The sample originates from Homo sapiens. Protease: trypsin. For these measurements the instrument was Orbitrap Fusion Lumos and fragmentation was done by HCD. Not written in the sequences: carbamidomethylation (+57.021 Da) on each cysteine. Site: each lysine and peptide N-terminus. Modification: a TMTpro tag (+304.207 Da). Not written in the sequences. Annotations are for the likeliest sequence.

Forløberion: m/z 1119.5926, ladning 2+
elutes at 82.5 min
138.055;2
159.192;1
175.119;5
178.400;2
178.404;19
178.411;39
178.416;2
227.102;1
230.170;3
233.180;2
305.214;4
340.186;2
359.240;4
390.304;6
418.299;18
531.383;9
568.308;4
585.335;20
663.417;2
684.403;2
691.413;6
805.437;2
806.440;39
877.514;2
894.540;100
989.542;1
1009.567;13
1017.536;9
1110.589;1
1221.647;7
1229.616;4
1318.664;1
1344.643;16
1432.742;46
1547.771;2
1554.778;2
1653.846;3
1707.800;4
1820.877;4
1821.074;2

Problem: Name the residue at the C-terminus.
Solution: R, that is, arginine.

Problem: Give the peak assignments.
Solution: 175.119: y1 | 359.240: y3 | 585.335: y5 | 684.403: y6 | 894.540: y8 | 1009.567: y9 | 1221.647: y11 | 1432.742: y13 | 1547.771: y14 | 1707.800: y15 | 1820.877: y16 | 418.299: b1 | 531.383: b2 | 691.413: b3 | 806.440: b4 | 1017.536: b6 | 1229.616: b8 | 1344.643: b9 | 1554.778: b11 | 1653.846: b12 | 568.308: y5-NH3 | 877.514: y8-NH3 | 1318.664: y12-NH3 | 390.304: a1 | 663.417: a3 | 989.542: a6 | 1110.589: prec-H2O(2+) | 227.102: PE internal | 340.186: PEI internal | 305.214: cleaved tag

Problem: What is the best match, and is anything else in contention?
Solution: LLCDPNPDDPLVPEIAR (prob. 0.99)

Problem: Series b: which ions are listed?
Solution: b1, b2, b3, b4, b6, b8, b9, b11 and b12.